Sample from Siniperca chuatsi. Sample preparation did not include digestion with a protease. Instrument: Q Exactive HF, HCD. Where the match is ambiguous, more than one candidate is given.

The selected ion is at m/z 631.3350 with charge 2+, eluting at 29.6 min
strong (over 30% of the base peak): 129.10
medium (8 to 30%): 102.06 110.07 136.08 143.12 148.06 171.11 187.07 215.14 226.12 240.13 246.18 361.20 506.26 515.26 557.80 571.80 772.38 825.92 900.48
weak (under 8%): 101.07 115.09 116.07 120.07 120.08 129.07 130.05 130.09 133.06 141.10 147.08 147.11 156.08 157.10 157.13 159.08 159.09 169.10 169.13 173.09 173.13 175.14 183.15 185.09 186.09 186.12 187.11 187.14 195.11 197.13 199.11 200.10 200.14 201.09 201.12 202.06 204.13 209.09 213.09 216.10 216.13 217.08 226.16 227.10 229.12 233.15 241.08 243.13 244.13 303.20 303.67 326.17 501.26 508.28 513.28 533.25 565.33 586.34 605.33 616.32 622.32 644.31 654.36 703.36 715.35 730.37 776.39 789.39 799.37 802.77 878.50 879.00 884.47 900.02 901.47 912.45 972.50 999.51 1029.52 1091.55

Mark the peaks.
y1+ +T at 120.07; y2+ +I at 233.15; y9+ at 1091.55; b2+ +GI at 171.11; b5+ +ADR at 513.28; b7+ +MQ at 772.38; b8+ +K at 900.48; b9+ +E at 1029.52; b9++ at 515.26; b10++ +I at 571.80; y1-H2O+ at 102.06; y2-H2O+ at 215.14; b9-H2O++ at 506.26; a2+ at 143.12; parent-H2O++ at 622.32; Q immonium at 101.07

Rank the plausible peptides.
GIADRMQKEIT (confident)

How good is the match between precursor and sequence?
Calculation gives m/z 631.3321, hence an error of +4.6 ppm.

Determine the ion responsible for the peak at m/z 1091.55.
The peak at m/z 1091.55 is the ion y9+, which here means the last 9 residues (ADRMQKEIT), charge 1+.

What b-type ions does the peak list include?
b2, b5, b7, b8, b9 and b10.

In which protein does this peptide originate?
Skeletal muscle alpha-actin (Q6TKP3), residues 310 to 320 (not unique: other genes encoding it, 2).